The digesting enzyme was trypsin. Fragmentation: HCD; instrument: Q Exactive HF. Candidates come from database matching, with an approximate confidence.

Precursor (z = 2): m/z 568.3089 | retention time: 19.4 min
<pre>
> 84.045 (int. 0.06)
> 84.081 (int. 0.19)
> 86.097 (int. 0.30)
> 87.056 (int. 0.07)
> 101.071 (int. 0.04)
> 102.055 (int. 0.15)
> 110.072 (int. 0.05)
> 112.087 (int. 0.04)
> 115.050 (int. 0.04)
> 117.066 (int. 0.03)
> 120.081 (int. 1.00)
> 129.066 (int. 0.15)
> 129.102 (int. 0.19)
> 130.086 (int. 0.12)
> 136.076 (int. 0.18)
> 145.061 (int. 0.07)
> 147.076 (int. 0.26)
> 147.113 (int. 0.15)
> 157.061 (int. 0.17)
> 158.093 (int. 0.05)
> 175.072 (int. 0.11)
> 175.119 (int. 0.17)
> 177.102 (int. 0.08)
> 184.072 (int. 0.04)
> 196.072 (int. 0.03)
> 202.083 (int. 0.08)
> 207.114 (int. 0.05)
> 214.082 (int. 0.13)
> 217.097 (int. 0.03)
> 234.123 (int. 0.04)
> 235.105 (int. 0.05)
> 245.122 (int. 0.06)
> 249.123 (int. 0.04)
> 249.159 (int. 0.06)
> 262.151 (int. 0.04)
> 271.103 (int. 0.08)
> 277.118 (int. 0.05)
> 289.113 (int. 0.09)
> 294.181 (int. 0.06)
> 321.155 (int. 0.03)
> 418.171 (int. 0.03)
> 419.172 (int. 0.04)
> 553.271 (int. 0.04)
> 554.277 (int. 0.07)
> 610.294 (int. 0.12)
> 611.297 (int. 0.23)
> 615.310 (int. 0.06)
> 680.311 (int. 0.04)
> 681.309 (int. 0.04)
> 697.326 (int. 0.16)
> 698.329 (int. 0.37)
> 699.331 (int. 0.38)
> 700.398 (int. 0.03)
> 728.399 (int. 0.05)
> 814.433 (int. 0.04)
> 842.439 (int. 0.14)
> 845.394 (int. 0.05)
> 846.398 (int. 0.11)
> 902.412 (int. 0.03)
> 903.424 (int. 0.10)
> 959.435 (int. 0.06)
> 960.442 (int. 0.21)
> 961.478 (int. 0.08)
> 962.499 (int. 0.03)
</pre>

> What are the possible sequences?
IREESLNFK (0.95)

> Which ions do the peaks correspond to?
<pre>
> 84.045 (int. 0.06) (E-H2O immonium)
> 84.081 (int. 0.19) (K-NH3 immonium)
> 86.097 (int. 0.30) (L/I immonium)
> 87.056 (int. 0.07) (N immonium)
> 101.071 (int. 0.04) (?)
> 102.055 (int. 0.15) (E immonium)
> 110.072 (int. 0.05) (?)
> 112.087 (int. 0.04) (R-NH3 immonium)
> 115.050 (int. 0.04) (?)
> 117.066 (int. 0.03) (?)
> 120.081 (int. 1.00) (F immonium)
> 129.066 (int. 0.15) (?)
> 129.102 (int. 0.19) (y1-H2O)
> 130.086 (int. 0.12) (y1-NH3)
> 136.076 (int. 0.18) (?)
> 145.061 (int. 0.07) (?)
> 147.076 (int. 0.26) (?)
> 147.113 (int. 0.15) (y1)
> 157.061 (int. 0.17) (?)
> 158.093 (int. 0.05) (?)
> 175.072 (int. 0.11) (?)
> 175.119 (int. 0.17) (?)
> 177.102 (int. 0.08) (?)
> 184.072 (int. 0.04) (?)
> 196.072 (int. 0.03) (?)
> 202.083 (int. 0.08) (?)
> 207.114 (int. 0.05) (?)
> 214.082 (int. 0.13) (?)
> 217.097 (int. 0.03) (?)
> 234.123 (int. 0.04) (?)
> 235.105 (int. 0.05) (?)
> 245.122 (int. 0.06) (?)
> 249.123 (int. 0.04) (?)
> 249.159 (int. 0.06) (?)
> 262.151 (int. 0.04) (?)
> 271.103 (int. 0.08) (?)
> 277.118 (int. 0.05) (?)
> 289.113 (int. 0.09) (?)
> 294.181 (int. 0.06) (y2)
> 321.155 (int. 0.03) (?)
> 418.171 (int. 0.03) (?)
> 419.172 (int. 0.04) (?)
> 553.271 (int. 0.04) (?)
> 554.277 (int. 0.07) (?)
> 610.294 (int. 0.12) (?)
> 611.297 (int. 0.23) (?)
> 615.310 (int. 0.06) (b5)
> 680.311 (int. 0.04) (?)
> 681.309 (int. 0.04) (?)
> 697.326 (int. 0.16) (?)
> 698.329 (int. 0.37) (?)
> 699.331 (int. 0.38) (?)
> 700.398 (int. 0.03) (a6)
> 728.399 (int. 0.05) (b6)
> 814.433 (int. 0.04) (?)
> 842.439 (int. 0.14) (b7)
> 845.394 (int. 0.05) (?)
> 846.398 (int. 0.11) (?)
> 902.412 (int. 0.03) (?)
> 903.424 (int. 0.10) (?)
> 959.435 (int. 0.06) (?)
> 960.442 (int. 0.21) (?)
> 961.478 (int. 0.08) (?)
> 962.499 (int. 0.03) (?)
</pre>

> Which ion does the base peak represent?
m/z 120.081 is labelled F immonium, which refers to the immonium ion of phenylalanine.